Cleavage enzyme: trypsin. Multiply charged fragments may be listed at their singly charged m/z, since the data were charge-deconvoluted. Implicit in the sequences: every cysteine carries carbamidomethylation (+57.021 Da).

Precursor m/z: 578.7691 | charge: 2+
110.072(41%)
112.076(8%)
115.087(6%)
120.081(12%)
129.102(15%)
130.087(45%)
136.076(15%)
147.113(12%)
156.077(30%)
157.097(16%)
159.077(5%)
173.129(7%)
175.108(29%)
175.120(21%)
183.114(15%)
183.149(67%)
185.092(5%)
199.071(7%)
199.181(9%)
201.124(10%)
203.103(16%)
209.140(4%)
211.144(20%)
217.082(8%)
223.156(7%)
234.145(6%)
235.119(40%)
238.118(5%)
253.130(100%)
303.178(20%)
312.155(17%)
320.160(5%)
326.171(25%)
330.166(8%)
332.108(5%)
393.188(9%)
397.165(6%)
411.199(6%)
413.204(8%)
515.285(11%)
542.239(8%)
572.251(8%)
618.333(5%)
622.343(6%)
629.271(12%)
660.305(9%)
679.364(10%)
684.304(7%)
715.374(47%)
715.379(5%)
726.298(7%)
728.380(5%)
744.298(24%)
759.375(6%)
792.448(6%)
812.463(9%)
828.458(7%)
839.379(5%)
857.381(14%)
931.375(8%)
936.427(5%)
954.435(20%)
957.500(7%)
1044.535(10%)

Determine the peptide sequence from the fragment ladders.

A neutral mass of 1155.524 Da follows from the precursor at m/z 578.7691 with charge 2+.

We read the y series from the C-terminus, starting from water plus a proton (19.018):
y1 156.077: +137.059 = H
y2 253.130: +97.053 = P
y4 411.199: +158.069 = a gap (could be A + S, or G + T, in either order)
y5 542.239: +131.040 = M
y6 629.271: +87.032 = S
y7 744.298: +115.027 = D
y8 857.381: +113.083 = L/I
y9 954.435: +97.054 = P
From the last y ion up to MH+: 202.10 = a gap (could be A + M, or T + T, in either order)

What the steps support is <gap 202.10>PLDSM<gap 158.069>PH; they leave the rest open. Each L may be isoleucine.

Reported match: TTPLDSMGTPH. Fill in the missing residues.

- TT: calculated 202.095, observed 202.10
- GT: calculated 158.069, observed 158.069
Total: 1155.523 Da calculated, 1155.524 Da from the precursor.

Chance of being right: 99%
Annotation: 253.130 [y2], 110.072 [imm H], 235.119 [y2-18], 156.077 [y1], 175.108 [a2], 326.171 [int. PLD], 744.298 [y7], 954.435 [y9], 203.103 [b2], 857.381 [y8], 629.271 [y6], 393.188 [y4-18], 542.239 [y5], 413.204 [int. PLDS], 411.199 [y4], 936.427 [y9-18], 839.379 [y8-18], 185.092 [b2-18]